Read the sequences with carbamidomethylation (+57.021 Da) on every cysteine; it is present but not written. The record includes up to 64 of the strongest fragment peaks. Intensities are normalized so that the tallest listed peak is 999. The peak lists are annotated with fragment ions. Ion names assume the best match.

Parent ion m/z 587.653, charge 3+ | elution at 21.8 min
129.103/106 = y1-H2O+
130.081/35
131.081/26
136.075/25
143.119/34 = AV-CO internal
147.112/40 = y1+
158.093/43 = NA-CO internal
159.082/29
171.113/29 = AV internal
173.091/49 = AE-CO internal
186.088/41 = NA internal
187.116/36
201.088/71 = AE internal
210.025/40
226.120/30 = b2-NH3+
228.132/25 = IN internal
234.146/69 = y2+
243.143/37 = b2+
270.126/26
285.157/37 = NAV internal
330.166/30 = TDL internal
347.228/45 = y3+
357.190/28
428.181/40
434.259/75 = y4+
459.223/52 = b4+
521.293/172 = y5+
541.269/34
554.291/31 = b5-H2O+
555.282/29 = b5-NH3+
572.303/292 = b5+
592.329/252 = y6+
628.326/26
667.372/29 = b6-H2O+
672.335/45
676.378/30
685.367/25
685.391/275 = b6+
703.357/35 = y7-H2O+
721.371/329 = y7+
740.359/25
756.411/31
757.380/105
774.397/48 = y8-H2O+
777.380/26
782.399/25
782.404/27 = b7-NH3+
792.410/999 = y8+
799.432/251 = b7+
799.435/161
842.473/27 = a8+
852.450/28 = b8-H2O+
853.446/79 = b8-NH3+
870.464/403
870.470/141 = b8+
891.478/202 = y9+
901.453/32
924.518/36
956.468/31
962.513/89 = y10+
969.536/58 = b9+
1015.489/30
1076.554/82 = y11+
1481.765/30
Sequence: NKTDLINAVAEASSLSK
Assignment confidence: 99%
Cleavages seen: 14 of 16
Precursor neutral mass: 1759.937 Da
Order not shown by the fragments: N1-K2, T3-D4

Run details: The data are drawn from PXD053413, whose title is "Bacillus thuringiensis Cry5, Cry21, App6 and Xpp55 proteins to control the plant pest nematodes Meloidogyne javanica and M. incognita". The sample derives from Bacillus thuringiensis. Digestion was done with trypsin. Tandem mass spectra were obtained on TripleTOF 6600.